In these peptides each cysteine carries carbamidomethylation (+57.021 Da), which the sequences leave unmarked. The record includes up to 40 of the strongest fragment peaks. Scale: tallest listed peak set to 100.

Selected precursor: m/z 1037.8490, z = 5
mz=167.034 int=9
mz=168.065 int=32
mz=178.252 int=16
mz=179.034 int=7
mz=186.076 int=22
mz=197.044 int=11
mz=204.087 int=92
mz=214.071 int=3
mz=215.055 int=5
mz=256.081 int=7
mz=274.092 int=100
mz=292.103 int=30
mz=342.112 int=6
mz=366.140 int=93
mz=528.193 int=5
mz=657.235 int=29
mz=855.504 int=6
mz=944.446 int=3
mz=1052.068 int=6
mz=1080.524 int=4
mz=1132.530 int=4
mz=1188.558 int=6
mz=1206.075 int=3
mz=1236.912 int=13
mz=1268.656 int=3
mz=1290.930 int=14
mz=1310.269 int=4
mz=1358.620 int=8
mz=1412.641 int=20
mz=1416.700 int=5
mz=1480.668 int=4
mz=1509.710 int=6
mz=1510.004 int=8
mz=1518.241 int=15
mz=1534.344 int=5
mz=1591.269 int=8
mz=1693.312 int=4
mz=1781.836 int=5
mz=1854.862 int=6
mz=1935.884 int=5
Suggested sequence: no peptide assigned
Measured neutral mass: 5184.209 Da

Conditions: Source organism: Homo sapiens. Sample details: material: blood plasma IgG; clinical group: healthy control. The protein sample was treated with trypsin for digestion. For these measurements the instrument was Orbitrap Fusion Lumos and fragmentation was done by HCD.